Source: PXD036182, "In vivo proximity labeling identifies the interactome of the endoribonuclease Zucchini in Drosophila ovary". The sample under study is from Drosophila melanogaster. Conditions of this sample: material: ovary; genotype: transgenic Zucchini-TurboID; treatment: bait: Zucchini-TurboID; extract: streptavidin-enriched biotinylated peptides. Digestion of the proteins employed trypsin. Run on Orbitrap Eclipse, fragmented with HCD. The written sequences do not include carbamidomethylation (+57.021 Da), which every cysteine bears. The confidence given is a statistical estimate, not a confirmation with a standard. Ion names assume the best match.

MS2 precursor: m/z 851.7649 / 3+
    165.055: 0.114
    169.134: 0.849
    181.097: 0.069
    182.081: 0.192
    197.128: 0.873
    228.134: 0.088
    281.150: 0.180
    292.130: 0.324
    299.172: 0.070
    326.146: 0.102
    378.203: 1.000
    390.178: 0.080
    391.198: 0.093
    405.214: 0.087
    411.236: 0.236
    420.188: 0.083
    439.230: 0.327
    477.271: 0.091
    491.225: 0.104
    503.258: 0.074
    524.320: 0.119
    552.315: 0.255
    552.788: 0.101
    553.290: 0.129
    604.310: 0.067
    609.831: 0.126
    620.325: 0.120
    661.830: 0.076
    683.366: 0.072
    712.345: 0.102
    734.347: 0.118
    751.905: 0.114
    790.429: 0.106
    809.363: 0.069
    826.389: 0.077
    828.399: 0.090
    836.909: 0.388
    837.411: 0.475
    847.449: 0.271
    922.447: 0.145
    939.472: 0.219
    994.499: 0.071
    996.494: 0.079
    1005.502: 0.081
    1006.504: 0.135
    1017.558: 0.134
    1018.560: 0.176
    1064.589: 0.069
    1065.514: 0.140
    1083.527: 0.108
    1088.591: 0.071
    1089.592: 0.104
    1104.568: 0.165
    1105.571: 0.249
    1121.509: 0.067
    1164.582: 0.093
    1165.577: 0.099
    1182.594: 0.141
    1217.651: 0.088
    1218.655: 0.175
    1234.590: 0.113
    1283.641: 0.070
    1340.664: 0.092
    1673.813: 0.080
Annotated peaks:
mz,ion
182.081,y1
281.150,y2
378.203,y3
477.271,y4
326.146,b5
439.230,b6
552.315,b7
712.345,b8
826.389,b9
939.472,b10
996.494,b11
1083.527,b12
1182.594,b13
1283.641,b14
1340.664,b15
809.363,b9-NH3
922.447,b10-NH3
1065.514,b12-H2O
1164.582,b13-H2O
1165.577,b13-NH3
411.236,a6
524.320,a7
228.134,int. GGI
299.172,int. NAI
390.178,int. GFNA
391.198,int. YQV
405.214,int. IYQ
420.188,int. TGFN
What it could be:
* GGPGGIICNIGSVTGFNAIYQVPVY (prob. 99%)
Modified residues: only the fixed ones; Chemical formula: C116H177N29O34S; Monoisotopic mass: 2552.2733 Da; Precursor error: -0.2 ppm; Explained intensity: 41%; Bonds covered: 15 of 24; Termini: one end was not made by the enzyme